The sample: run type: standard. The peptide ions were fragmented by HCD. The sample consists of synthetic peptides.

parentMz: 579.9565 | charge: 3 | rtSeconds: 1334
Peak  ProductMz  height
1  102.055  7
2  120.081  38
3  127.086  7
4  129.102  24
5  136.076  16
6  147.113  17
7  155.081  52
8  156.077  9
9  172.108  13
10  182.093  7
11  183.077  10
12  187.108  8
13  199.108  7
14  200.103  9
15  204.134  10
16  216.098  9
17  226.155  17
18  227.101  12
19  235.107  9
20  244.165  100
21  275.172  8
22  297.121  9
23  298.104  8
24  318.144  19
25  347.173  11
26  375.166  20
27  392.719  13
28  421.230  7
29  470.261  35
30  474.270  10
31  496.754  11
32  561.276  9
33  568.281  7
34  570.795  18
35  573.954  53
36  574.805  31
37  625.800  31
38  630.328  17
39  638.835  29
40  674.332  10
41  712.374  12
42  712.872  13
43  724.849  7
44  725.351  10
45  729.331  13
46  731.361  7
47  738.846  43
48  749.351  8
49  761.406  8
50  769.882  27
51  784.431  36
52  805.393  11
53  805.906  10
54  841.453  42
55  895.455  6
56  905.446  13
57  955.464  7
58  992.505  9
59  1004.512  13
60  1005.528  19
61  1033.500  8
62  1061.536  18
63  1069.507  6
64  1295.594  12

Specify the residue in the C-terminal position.
Lysine [K].

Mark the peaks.
147.113 y1 +K
244.165 y2 +P
187.108 y3(2+) +E
470.261 y4 +P
895.455 y9
992.505 y10 +P
496.754 y10(2+)
574.805 y11(2+) +R
638.835 y12(2+) +Q
712.374 y13(2+) +F
769.882 y14(2+) +D
805.393 y15(2+) +A
200.103 b2 +QA
129.102 y1-18
226.155 y2-18
630.328 y12-17(2+)
182.093 b2-18
183.077 b2-17
297.121 b3-18
298.104 b3-17
729.331 b6-17
561.276 b11-18(2+)
625.800 b12-18(2+)
674.332 b13-18(2+)
738.846 b14-18(2+)
172.108 a2
573.954 prec-18(3+)
127.086 internal-PG-28
155.081 internal-PG
199.108 internal-EP-28
227.101 internal-EP
102.055 imm. E
120.081 imm. F
712.872 y13(2+) isotope

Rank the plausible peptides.
QADFQRPPGAAEPEPK
Confidence: 99%
Alternatives: none found

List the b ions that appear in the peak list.
b2.

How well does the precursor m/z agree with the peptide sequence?
Compared with the calculated m/z (579.9567), the error amounts to -0.3 ppm.

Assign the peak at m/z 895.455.
That's y9 at m/z 895.455, in other words the last 9 residues (PGAAEPEPK), charge 1+.